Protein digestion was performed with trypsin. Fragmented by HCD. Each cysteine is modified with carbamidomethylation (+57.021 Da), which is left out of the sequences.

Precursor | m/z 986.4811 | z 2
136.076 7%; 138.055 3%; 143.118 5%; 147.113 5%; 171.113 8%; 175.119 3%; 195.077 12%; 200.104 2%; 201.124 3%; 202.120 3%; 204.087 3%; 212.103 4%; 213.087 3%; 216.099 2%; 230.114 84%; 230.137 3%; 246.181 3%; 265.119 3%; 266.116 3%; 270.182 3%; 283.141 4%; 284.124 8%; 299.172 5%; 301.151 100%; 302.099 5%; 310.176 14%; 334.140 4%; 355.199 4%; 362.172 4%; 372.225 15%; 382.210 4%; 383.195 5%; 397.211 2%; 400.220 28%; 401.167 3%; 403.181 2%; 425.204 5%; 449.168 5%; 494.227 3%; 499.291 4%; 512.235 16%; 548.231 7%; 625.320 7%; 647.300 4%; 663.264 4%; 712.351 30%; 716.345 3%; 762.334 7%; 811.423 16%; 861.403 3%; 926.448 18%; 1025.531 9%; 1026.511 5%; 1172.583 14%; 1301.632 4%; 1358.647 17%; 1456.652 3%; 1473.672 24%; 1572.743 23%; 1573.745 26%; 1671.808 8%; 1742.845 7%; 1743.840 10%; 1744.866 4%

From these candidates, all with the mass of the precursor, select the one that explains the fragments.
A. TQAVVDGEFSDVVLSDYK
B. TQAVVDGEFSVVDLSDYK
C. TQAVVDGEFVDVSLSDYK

The peptide is TQAVVDGEFVDVSLSDYK (C). Per candidate, the matched b and y ions number 17 for A, 17 for B and 19 for C.

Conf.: 99%
Assigned peaks:
| m/z | ion |
|---|---|
| 147.113 | y1 |
| 310.176 | y2 |
| 425.204 | y3 |
| 512.235 | y4 |
| 625.320 | y5 |
| 712.351 | y6 |
| 811.423 | y7 |
| 926.448 | y8 |
| 1172.583 | y10 |
| 1301.632 | y11 |
| 1358.647 | y12 |
| 1473.672 | y13 |
| 1572.743 | y14 |
| 1671.808 | y15 |
| 1742.845 | y16 |
| 230.114 | b2 |
| 301.151 | b3 |
| 400.220 | b4 |
| 499.291 | b5 |
| 494.227 | y4-H2O |
| 1456.652 | y13-NH3 |
| 212.103 | b2-H2O |
| 213.087 | b2-NH3 |
| 283.141 | b3-H2O |
| 284.124 | b3-NH3 |
| 382.210 | b4-H2O |
| 383.195 | b4-NH3 |
| 202.120 | a2 |
| 372.225 | a4 |
| 143.118 | internal AV-CO |
| 171.113 | internal AV |
| 200.104 | internal QA |
| 201.124 | internal SL |
| 270.182 | internal AVV |
| 299.172 | internal QAV |
| 302.099 | internal DGE |
| 334.140 | internal GEF |
| 362.172 | internal FVD |
| 401.167 | internal VDGE |
| 403.181 | internal SLSD |
| 449.168 | internal DGEF |
| 136.076 | imm. Y |
| 1573.745 | y14 13C |
| 1743.840 | y16 13C |